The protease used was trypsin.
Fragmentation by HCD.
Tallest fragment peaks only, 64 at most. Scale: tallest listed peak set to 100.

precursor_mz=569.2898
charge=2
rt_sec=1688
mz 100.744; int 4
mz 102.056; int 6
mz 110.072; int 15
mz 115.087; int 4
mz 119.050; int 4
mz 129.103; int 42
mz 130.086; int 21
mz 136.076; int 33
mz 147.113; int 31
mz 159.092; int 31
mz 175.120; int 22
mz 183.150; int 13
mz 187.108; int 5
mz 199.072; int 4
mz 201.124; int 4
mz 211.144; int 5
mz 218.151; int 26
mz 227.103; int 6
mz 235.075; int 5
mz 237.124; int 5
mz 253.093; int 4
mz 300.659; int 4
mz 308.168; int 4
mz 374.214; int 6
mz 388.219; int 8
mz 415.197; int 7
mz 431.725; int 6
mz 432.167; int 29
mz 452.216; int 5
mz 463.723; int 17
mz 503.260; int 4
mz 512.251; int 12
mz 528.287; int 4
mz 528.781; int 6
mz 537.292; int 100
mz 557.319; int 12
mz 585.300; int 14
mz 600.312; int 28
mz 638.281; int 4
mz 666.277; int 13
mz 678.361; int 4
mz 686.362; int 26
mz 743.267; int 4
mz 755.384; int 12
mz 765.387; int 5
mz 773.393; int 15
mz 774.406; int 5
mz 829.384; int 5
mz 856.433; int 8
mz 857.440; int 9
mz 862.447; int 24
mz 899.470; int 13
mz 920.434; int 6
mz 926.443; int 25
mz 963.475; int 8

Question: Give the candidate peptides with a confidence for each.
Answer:
* RTWLESM[Oxidation]AK, probability 99%

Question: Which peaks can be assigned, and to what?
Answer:
m/z 102.06: imm. E
m/z 129.10: y_1-H2O
m/z 130.09: y_1-NH3
m/z 147.11: y_1
m/z 159.09: imm. W
m/z 201.12: y_2-NH3
m/z 218.15: y_2
m/z 388.22: y_4-CH4SO
m/z 452.22: y_4
m/z 537.29: precursor-CH4SO²⁺
m/z 557.32: b_4
m/z 686.36: b_5
m/z 755.38: b_6-H2O
m/z 773.39: b_6
m/z 856.43: b_7-CH4SO
m/z 920.43: b_7

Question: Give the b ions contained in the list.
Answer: b4, b5, b6 and b7.